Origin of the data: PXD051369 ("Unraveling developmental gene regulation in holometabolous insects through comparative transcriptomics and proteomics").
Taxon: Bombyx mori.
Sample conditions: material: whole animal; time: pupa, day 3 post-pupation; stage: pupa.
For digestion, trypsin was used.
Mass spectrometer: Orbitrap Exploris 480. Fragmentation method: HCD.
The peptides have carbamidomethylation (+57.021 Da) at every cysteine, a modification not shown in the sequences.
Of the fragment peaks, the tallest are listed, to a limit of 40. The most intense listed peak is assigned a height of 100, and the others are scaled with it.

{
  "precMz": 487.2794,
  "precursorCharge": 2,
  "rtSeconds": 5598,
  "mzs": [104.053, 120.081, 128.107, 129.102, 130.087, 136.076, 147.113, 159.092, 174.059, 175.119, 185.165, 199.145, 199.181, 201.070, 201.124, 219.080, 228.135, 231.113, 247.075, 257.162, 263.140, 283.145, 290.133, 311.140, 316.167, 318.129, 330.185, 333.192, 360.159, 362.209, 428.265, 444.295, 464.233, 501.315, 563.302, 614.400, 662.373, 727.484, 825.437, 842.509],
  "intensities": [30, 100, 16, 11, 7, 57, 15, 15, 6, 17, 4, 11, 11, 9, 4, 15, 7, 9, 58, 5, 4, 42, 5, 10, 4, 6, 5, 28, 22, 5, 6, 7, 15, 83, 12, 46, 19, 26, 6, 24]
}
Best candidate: MDLIGGLVR
Estimated probability: 99%
Error: +1.7 ppm
Share of listed intensity explained: 44%
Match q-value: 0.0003
Order not shown by the fragments: G6-V8
Ions assigned: 501.315 is y5; 247.075 is b2; 614.400 is y6; 104.053 is imm M; 727.484 is y7; 842.509 is y8; 360.159 is b3; 175.119 is y1; 219.080 is a2; 228.135 is int IGG; 444.295 is y4; 257.162 is y2-17
Apparently also in the isolation window: FYVVMWK (2+, m/z 486.76): 147.113 is y1; 311.140 is b2; 333.192 is y2; 464.233 is y3; 563.302 is y4; 662.373 is y5; 825.437 is y6